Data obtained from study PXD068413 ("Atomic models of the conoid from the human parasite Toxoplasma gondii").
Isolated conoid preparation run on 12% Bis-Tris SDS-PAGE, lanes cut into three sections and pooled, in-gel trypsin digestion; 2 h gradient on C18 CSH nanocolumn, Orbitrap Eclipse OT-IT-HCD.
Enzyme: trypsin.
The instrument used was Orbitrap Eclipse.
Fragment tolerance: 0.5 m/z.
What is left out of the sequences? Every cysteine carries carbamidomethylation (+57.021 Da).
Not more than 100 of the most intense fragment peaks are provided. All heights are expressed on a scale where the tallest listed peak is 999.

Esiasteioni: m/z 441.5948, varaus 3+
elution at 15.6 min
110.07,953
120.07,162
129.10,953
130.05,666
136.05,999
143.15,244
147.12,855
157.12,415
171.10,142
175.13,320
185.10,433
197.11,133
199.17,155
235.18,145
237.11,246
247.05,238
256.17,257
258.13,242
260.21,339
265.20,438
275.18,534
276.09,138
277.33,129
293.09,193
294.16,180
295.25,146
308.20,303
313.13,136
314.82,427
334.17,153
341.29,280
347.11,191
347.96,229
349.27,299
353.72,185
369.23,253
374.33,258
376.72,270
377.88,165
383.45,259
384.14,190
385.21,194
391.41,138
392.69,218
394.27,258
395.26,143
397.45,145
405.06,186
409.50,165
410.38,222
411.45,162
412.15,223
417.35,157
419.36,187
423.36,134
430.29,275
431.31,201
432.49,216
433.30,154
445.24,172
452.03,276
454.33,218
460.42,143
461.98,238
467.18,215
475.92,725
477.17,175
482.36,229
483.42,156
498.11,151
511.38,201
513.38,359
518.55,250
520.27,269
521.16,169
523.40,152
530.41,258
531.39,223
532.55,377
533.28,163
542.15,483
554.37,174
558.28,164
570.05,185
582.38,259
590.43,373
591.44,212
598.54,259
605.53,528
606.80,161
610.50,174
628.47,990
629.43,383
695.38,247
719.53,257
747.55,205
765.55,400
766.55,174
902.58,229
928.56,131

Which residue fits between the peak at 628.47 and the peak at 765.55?
The step is 137.08; histidine (H) has residue mass 137.06 and matches it.

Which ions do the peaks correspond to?
y1 at 147.12, y2 at 260.21, y4 at 430.29, y5 at 531.39, y6 at 628.47, y6 2+ at 314.82, y7 at 765.55, y7 2+ at 383.45, y8 at 902.58, y8 2+ at 452.03, y9 2+ at 520.27, y10 2+ at 570.05, y11 2+ at 605.53, b2 at 185.10, b5 at 558.28, b6 at 695.38, b7 3+ at 265.20, b9 2+ at 475.92, b10 2+ at 532.55, y1-H2O at 129.10, a2 at 157.12, a3 or y7 3+ at 256.17, Imm-H at 110.07, y6 isotope at 629.43, y7 isotope at 766.55

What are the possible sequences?
- IAVHHHPTGLLK - secure

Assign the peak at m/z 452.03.
At m/z 452.03: y8 2+, corresponding to the last 8 residues (HHPTGLLK), charge 2+.

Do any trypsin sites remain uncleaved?
Missed cleavages: none.